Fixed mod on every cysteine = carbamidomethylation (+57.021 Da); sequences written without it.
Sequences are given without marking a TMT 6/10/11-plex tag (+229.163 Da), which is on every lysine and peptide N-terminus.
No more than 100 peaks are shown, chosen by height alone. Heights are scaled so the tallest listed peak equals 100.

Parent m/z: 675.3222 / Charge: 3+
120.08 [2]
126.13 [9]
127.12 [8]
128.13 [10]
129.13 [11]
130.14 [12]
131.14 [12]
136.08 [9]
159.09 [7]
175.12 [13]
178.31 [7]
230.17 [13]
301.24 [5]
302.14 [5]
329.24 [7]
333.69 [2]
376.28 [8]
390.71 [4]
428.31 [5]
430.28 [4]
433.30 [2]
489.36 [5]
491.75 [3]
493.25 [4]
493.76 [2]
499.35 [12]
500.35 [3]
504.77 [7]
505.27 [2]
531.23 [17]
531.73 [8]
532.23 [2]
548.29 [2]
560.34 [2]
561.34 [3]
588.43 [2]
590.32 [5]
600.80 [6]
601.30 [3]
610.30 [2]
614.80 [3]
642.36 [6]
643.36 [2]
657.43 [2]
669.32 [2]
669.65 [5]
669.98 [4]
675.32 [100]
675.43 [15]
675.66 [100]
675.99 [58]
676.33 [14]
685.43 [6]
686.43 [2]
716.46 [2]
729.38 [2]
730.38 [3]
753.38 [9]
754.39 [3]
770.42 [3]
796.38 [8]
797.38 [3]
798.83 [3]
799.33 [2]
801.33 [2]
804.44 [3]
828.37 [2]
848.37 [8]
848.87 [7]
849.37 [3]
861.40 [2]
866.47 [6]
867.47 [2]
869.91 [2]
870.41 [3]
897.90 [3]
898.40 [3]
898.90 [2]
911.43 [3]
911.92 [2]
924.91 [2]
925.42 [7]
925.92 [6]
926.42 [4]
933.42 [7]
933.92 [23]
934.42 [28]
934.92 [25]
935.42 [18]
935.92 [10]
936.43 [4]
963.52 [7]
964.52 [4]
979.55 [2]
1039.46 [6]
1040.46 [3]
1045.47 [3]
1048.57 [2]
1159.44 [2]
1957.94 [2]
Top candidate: VVAWYDNEWGYSQR with a sodium ion in place of a proton (+21.982 Da); the site is not settled (probable)
Observed mass: 2022.945 Da
Peaks accounted for: tag reporter at 126.13 | tag reporter at 127.12 | tag reporter at 128.13 | tag reporter at 129.13 | tag reporter at 130.14 | tag reporter at 131.14 | imm(Y) at 136.08 | imm(W) at 159.09 | y1 at 175.12 | whole tag at 230.17 | a1 at 301.24 | b1 at 329.24 | b2 at 428.31 | b3 at 499.35 | b3 iso1 at 500.35 | y5 at 610.30 | a4 at 657.43 | precursor-H2O+++ at 669.32 | precursor-NH3+++ at 669.65 | precursor-NH3+++ iso1 at 669.98 | precursor+++ at 675.32 | precursor+++ iso1 at 675.66 | precursor+++ iso2 at 675.99 | precursor+++ iso3 at 676.33 | b4 at 685.43 | b4 iso1 at 686.43 | y6 at 796.38 | y6 iso1 at 797.38 | y12++ at 798.83 | y12++ iso1 at 799.33 | y13++ at 848.37 | y13++ iso1 at 848.87 | y13++ iso2 at 849.37 | y7 at 925.42 | y7 iso1 at 926.42 | y8 at 1039.46 | y8 iso1 at 1040.46 | y9-NH3 at 1159.44

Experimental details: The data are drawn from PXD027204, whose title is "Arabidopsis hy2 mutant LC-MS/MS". Organism of origin: Arabidopsis thaliana. Sample conditions: strain: Col-4; material: seedlings; genotype: wild type; medium: half-strength Murashige and Skoog, 1% sucrose, agar; fraction: 5. Peptides were generated by digestion with trypsin. The measurements used Orbitrap Fusion Lumos as the mass spectrometer and HCD for fragmentation.